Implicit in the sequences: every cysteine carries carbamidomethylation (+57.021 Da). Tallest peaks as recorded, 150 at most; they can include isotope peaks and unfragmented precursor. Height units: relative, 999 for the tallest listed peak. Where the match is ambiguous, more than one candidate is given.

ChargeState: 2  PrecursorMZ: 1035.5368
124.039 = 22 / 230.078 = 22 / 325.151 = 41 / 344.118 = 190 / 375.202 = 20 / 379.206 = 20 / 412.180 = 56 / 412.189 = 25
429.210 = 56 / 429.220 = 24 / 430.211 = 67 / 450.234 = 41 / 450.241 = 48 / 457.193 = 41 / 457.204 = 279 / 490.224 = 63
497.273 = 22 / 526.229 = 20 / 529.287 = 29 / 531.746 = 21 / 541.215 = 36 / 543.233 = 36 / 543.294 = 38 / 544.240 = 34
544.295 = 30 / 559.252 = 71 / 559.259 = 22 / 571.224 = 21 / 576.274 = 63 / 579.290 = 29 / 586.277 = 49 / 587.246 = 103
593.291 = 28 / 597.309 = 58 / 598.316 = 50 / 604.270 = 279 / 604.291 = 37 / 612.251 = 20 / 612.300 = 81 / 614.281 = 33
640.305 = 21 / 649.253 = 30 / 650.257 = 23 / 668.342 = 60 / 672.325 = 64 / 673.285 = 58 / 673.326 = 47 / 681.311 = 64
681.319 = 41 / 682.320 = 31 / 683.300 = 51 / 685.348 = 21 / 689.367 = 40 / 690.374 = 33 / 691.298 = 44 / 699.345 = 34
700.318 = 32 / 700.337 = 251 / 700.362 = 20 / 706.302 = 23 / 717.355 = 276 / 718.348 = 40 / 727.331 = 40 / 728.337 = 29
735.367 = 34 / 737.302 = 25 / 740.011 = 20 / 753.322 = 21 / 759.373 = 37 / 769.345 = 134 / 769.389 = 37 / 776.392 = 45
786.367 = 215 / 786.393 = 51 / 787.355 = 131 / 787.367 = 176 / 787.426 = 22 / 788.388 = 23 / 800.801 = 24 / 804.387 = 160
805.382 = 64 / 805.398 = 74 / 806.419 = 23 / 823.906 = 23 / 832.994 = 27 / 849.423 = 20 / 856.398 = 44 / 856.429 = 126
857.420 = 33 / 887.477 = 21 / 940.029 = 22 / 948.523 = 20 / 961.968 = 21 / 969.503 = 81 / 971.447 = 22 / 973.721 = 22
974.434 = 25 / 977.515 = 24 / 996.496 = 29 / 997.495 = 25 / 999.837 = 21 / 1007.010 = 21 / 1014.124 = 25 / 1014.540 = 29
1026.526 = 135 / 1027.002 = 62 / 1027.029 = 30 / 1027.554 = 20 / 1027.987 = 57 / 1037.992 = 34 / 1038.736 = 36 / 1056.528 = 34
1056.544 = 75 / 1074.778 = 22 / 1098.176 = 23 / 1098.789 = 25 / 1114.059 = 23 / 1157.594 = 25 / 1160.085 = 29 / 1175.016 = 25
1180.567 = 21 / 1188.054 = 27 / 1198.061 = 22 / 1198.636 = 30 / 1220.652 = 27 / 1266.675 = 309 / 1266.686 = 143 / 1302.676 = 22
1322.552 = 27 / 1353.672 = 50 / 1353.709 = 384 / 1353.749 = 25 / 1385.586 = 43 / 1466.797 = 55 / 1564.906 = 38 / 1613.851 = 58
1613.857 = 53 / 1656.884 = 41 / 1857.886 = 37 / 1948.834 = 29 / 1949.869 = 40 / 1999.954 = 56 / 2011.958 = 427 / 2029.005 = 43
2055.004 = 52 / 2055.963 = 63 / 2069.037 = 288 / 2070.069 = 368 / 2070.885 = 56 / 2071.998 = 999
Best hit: NDNIFLSPLSISTAFAMTK [99%]
PTMs: none; Formula: C93H148N22O29S; Monoisotopic mass: 2069.0503 Da; Explained intensity: 39%; Bond coverage: 14 of 18; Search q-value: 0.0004; Source protein: Antithrombin-III (SERPINC1, P41361); Protein's organism: Bos taurus
Annotation: {"230.078": "b2", "344.118": "b3", "375.202": "int NIF", "379.206": "y3", "429.210": "a4", "450.241": "y4", "457.204": "b4", "576.274": "a5", "579.290": "y5-18", "587.246": "b5-17", "597.309": "y5", "604.270": "b5", "668.342": "y6", "699.345": "b6-18", "700.337": "b6-17", "717.355": "b6", "769.389": "y7", "776.392": "a7", "786.367": "b7-18", "787.355": "b7-17", "787.367": "b7-18 isotope", "804.387": "b7", "856.429": "y8", "969.503": "y9", "996.496": "b9-18", "997.495": "b9-18 isotope", "1014.540": "b9", "1026.526": "precursor-18(2+)", "1027.002": "precursor-17(2+)", "1027.029": "precursor-18(2+) isotope", "1056.544": "y10", "1266.675": "y12", "1353.709": "y13", "1466.797": "y14", "1613.857": "y15"}

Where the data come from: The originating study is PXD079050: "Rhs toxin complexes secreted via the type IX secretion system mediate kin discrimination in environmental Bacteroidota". The biological source of the sample is Chryseobacterium nematophagum. Recorded for this sample: material: culture supernatant (secreted proteins); genotype: wild type; time: overnight culture; extract: TCA precipitation. Peptides were generated by digestion with trypsin. These spectra were measured on timsTOF HT.